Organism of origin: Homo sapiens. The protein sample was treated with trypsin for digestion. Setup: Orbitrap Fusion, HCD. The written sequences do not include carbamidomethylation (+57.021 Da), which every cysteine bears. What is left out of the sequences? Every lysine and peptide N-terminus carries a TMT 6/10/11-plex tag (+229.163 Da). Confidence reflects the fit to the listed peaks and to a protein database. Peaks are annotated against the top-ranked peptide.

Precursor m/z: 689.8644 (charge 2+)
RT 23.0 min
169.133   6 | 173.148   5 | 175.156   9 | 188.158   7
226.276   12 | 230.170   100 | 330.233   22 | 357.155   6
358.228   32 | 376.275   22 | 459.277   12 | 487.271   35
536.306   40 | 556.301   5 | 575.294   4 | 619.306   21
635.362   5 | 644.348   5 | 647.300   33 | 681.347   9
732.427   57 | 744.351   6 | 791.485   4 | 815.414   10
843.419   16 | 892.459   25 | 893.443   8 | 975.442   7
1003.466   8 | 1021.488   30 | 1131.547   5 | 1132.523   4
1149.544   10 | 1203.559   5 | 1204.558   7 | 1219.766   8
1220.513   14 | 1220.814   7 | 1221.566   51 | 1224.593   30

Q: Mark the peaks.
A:
  230.17 whole tag
  330.23 a1
  358.23 b1
  376.28 y1
  459.28 a2
  487.27 b2
  536.31 y2
  619.31 a3
  647.30 b3
  681.35 p-NH3++
  732.43 y4
  744.35 b4
  843.42 b5
  892.46 y5
  1021.49 y6

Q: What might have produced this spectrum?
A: QECPVCK
Probability: 99%
Other possibilities: none

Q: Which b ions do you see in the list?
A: b1, b2, b3, b4 and b5.

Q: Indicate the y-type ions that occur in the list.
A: y1, y2, y4, y5 and y6.

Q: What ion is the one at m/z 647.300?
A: The annotation at m/z 647.300 is b3, which stands for the first 3 residues (QEC), charge 1+.